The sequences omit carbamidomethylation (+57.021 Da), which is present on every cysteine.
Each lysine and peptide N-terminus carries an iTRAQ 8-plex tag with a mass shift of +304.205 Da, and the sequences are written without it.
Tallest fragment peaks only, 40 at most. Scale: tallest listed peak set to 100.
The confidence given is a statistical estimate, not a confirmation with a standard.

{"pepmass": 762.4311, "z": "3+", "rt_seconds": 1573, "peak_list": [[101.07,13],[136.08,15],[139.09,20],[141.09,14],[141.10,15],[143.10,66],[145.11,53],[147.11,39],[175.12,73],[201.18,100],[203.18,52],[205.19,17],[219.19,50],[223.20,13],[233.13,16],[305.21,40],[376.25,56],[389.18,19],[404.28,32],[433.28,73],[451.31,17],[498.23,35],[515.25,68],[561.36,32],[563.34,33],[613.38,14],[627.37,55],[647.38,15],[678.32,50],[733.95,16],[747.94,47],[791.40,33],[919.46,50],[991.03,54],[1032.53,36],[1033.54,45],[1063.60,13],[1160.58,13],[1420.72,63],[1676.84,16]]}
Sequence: AGKPYQLQIYPNER
Confidence: 0.99
Next best: -
Modifications: only the fixed ones
Elemental formula: C90[13C]14H165N27[15N]2O28
Calculated mass: 2284.2789 Da
Mass error: -3.3 ppm
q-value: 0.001
Observed mass: 2284.271 Da
Residues whose order the peaks leave open: P4-Y5, P11-E13
Annotation:
| m/z | ion |
|---|---|
| 175.12 | y1 |
| 515.25 | y4 |
| 678.32 | y5 |
| 791.40 | y6 |
| 919.46 | y7 |
| 1032.53 | y8 |
| 1420.72 | y11 |
| 376.25 | b1 |
| 433.28 | b2 |
| 563.34 | b5^2 |
| 627.37 | b6^2 |
| 747.94 | b8^2 |
| 498.23 | y4-17 |
| 389.18 | internal PYQ |
| 101.07 | imm. Q |
| 136.08 | imm. Y |

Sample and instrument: Cleaved with trypsin. Instrument used: Q Exactive.